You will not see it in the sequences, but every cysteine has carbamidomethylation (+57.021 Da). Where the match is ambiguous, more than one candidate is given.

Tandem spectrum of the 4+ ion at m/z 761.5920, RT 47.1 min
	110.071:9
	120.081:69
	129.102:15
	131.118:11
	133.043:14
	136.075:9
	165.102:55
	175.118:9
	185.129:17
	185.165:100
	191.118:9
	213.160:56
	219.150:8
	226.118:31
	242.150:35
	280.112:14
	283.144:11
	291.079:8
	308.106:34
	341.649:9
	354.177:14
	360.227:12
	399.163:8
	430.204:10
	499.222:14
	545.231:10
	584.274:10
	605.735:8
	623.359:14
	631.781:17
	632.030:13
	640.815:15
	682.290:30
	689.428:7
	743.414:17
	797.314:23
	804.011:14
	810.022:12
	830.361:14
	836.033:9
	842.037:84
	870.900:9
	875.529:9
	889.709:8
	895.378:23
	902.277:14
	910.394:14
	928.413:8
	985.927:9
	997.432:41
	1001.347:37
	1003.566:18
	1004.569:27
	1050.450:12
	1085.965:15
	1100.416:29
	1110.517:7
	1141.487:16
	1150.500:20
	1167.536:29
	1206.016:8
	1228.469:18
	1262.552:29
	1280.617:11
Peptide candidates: {"LVFCPQQAEDDKCGDIGISIDHDDGT(-h2o)R": "tentative, 55%", "LVFCPQQAEDDKCGDIGISIDHDD(-h2o)GTR": "speculative, 30%"}
Same sequence; the site is what is uncertain.
Observed mass: 3042.339 Da
Fragment assignments, taking the likeliest candidate: y1 at 175.118, y4 at 430.204, y5 at 545.231, y6 at 682.290, y6++ at 341.649, y7 at 797.314, y7++ at 399.163, y8 at 910.394, y9 at 997.432, y9++ at 499.222, y10 at 1110.517, y11 at 1167.536, y11++ at 584.274, y12 at 1280.617, y12++ at 640.815, y16++ at 870.900, y17++ at 928.413, y18++ at 985.927, y19++ at 1050.450, y20++ at 1085.965, y23++ at 1262.552, y23+++ at 842.037, y24+++ at 895.378, b2 at 213.160, b3 at 360.227, y11-NH3 at 1150.500, y21-NH3++ at 1141.487, a2 at 185.165, internal-PQ at 226.118, internal-FC-CO at 280.112, internal-FC at 308.106, internal-PQQ at 354.177, Imm-H at 110.071, Imm-F at 120.081, Imm-C(cam) at 133.043

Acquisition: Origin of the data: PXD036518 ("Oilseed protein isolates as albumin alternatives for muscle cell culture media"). The sample: organism: Glycine max; material: soybean protein isolate; extract: alkaline extraction, acid precipitation, soluble at pH 7.2, ultrafiltration 3 kDa. Digestion of the proteins employed trypsin. Measured on Orbitrap Exploris 480 (HCD).